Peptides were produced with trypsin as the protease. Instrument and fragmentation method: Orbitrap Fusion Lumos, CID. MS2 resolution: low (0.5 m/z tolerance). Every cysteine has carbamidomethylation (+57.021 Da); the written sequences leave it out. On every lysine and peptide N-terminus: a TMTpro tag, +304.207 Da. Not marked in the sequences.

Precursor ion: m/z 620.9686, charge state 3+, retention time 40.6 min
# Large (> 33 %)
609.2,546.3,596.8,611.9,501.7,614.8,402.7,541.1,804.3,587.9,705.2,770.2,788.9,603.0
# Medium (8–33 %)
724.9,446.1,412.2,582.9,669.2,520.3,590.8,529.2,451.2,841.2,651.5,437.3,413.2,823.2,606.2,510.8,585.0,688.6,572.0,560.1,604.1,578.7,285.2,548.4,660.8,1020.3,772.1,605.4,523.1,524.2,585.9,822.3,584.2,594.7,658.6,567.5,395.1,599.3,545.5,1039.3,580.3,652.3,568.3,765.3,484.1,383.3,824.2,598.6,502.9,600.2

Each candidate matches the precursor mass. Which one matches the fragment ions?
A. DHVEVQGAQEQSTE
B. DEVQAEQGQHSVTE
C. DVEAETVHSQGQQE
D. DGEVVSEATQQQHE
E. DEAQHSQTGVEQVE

Answer: D, DGEVVSEATQQQHE. Matched b and y ions stand at 0 for A, 1 for B, 1 for C, 12 for D and 2 for E.

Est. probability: 0.99
Fragment assignments: 501.7: b(7)-18^2+ | 510.8: b(7)^2+ | 523.1: y(4)-18 | 529.2: y(9)^2+ | 541.1: y(4) | 546.3: b(8)^2+ | 578.7: y(10)^2+ | 587.9: b(9)-18^2+ | 596.8: b(9)^2+ | 606.2: b(3) | 614.8: prec-18^3+ | 660.8: b(10)^2+ | 669.2: y(5) | 705.2: b(4) | 724.9: b(11)^2+ | 770.2: y(6) | 788.9: b(12)^2+ | 804.3: b(5) | 841.2: y(7) | 1020.3: b(7)